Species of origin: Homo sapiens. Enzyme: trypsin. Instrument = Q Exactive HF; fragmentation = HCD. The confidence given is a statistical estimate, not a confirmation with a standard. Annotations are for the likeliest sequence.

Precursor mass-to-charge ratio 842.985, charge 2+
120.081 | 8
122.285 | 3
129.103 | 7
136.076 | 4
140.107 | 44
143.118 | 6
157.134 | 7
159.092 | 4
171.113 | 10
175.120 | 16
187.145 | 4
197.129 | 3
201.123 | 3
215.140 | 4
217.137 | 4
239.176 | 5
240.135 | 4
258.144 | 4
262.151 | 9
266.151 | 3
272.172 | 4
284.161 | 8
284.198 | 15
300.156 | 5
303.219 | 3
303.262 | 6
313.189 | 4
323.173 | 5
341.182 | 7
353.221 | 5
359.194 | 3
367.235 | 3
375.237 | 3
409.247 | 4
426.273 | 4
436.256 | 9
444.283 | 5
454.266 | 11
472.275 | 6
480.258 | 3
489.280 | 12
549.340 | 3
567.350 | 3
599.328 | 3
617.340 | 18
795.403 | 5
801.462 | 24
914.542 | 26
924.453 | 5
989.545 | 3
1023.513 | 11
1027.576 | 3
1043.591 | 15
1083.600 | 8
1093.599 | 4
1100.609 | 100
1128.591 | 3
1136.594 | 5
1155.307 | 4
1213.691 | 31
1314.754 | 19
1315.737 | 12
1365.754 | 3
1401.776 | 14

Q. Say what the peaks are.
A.
- 143.118: a2
- 171.113: b2
- 175.120: y1
- 187.145: internal TL-CO
- 197.129: internal TL-H2O
- 201.123: internal LS
- 215.140: internal TL
- 240.135: internal GLS-H2O
- 258.144: internal GLS
- 262.151: y2
- 284.198: b3
- 300.156: internal LGE
- 313.189: internal K(prop)Q
- 353.221: b4-H2O
- 359.194: internal GLST
- 375.237: y3
- 426.273: internal LK(prop)Q
- 444.283: a5
- 454.266: b5-H2O
- 472.275: b5
- 489.280: y4
- 567.350: b6-H2O
- 599.328: y5-H2O
- 617.340: y5
- 801.462: y6
- 914.542: y7
- 1043.591: y8
- 1083.600: y9-NH3
- 1100.609: y9
- 1213.691: y10
- 1314.754: y11
- 1401.776: y12

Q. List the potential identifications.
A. LGLSTLGELK(prop)QNLSR
Match confidence: fairly confident
Runners-up: none

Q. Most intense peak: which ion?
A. Ion y9 is the peak at m/z 1100.609: the last 9 residues (GELKQNLSR), charge 1+.

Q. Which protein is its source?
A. Tumor protein D54 (TPD52L2, O43399), residues 81 to 95.

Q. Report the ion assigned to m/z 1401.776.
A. m/z 1401.776 corresponds to y12, i.e. the last 12 residues (STLGELKQNLSR), charge 1+.

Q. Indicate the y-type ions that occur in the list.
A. y1, y2, y3, y4, y5, y6, y7, y8, y9, y10, y11 and y12.